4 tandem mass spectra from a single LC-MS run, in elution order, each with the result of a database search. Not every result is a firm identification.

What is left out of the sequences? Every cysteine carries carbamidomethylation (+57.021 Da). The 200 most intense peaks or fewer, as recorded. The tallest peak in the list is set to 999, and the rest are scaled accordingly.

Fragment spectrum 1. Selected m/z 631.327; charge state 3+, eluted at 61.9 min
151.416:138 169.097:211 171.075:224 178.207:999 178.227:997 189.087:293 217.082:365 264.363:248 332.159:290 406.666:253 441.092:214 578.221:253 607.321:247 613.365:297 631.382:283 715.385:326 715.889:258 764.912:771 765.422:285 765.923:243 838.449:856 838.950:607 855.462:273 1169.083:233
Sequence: SEFVILRDEKWGGNK(gg) [30%] or SEFVILRDEK(gg)WGGNK [30%]
These differ only in where the modification sits.
Ions assigned, taking the likeliest candidate:
- y13^2, 838.449
- y12^2, 764.912
- y13^2 isotope, 838.950
- b2, 217.082
- y11^2, 715.385
- a2, 189.087
- y11^2 isotope, 715.889

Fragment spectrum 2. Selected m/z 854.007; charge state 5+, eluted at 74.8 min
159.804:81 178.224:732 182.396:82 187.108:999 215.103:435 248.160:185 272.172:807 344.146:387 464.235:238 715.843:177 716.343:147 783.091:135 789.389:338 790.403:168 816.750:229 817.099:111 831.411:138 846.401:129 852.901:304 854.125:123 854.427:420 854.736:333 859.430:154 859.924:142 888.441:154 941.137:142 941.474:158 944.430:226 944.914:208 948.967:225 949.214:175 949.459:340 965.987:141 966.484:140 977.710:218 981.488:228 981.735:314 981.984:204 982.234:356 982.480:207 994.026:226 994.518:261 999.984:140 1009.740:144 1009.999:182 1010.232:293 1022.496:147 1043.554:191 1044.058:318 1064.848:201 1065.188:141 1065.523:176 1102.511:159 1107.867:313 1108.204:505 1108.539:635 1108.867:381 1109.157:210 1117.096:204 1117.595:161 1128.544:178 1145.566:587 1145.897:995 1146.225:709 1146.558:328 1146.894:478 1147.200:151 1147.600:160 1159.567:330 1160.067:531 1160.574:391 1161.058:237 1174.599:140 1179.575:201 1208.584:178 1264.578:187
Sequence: DVEMGNSVIEENEMK(gg)KPYQLIAQDNETEKPIDSETK [50%] or DVEMGNSVIEENEMKK(gg)PYQLIAQDNETEKPIDSETK [40%]
These differ only in where the modification sits.
Protein match: Excitatory amino acid transporter 1 (SLC1A3, P43003) | Residues: 506-541
Ions assigned, taking the likeliest candidate:
- a2, 187.108
- y28^3 isotope, 1145.897
- y28^3 2nd isotope, 1146.225
- y27^3 2nd isotope, 1108.539
- y28^3, 1145.566
- y20^2, 1160.067
- y27^3 isotope, 1108.204
- b2, 215.103
- y20^2 isotope, 1160.574
- b3, 344.146
- y27^3 3rd isotope, 1108.867
- y7, 789.389
- y28^3 3rd isotope, 1146.558
- y27^3, 1107.867
- y4, 464.235
- y26^3, 1064.848
- y2, 248.160
- y26^3 2nd isotope, 1065.523
- y10, 1147.600
- y26^3 isotope, 1065.188
- y17^2, 965.987
- y17^2 isotope, 966.484

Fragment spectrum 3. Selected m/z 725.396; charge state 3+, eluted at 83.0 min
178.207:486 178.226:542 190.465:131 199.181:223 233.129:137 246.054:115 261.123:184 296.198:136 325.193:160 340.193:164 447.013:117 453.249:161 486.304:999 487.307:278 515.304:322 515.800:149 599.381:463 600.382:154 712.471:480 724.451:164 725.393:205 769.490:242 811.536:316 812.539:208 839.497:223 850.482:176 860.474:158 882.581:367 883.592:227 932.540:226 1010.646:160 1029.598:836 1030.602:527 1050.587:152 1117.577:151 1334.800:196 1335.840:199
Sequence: LLNK(gg)MCGTLPYVAPELLK [60%]
Ions assigned:
- y9, 1029.598
- y9 isotope, 1030.602
- y5, 599.381
- y9^2, 515.304
- y7, 769.490
- y8, 932.540
- a2, 199.181
- precursor^3, 725.393
- y5 isotope, 600.382

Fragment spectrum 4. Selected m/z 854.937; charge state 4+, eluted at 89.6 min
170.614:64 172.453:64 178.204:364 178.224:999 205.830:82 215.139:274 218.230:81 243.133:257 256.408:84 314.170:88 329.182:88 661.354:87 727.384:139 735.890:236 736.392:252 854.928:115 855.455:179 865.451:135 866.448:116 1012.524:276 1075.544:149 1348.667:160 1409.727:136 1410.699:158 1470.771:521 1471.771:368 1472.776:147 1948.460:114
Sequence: LEAEGVPEVSEKYEISSVPTFLFFK(gg)NSQK [60%]
Ions assigned:
- y11, 1470.771
- y11 isotope, 1471.771
- y7, 1012.524
- a2, 215.139
- b2, 243.133
- y11^2 isotope, 736.392
- y11^2, 735.890
- y11 2nd isotope, 1472.776
- y11-NH3^2, 727.384
- y23^2, 1409.727
- y6, 865.451
- y6 isotope, 866.448
- b3, 314.170

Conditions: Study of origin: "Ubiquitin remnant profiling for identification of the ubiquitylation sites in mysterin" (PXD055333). organism=Homo sapiens. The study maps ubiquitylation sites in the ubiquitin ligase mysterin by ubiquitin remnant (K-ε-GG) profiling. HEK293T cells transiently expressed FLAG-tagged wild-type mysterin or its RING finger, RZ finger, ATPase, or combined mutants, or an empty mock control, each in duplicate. Proteolysis: trypsin. Peptides were fragmented with HCD and the spectra were recorded on Orbitrap Fusion Lumos.